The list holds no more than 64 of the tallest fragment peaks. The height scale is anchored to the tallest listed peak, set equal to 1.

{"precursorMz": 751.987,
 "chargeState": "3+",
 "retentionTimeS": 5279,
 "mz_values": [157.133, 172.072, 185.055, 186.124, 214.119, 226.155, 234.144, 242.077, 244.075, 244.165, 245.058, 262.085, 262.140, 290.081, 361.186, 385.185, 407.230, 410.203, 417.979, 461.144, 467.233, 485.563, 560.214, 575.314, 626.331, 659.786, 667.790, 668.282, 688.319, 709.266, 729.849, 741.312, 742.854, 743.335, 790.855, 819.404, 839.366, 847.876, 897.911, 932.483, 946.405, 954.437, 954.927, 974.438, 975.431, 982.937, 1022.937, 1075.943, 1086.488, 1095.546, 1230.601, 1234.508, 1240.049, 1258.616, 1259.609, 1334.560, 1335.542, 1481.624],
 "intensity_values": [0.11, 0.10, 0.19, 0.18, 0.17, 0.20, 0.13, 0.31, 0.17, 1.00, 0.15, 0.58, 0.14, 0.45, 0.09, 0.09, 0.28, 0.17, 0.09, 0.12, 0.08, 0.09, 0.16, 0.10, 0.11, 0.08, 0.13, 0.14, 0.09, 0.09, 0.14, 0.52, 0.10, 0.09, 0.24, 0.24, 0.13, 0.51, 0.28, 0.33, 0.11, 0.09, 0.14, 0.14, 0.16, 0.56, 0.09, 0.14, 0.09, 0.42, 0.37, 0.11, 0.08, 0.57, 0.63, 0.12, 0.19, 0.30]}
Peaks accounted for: none made
Leading candidate: not identified
Neutral mass: 2252.939 Da

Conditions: Organism(s): Aquifex aeolicus. Conditions of this sample: strain: VF5; material: cells; medium: SME mineral medium with H2/CO2 and thiosulfate; time: late exponential phase; extract: soluble fraction. Proteins were subjected to digestion with trypsin. Fragmentation: HCD; instrument: Q Exactive.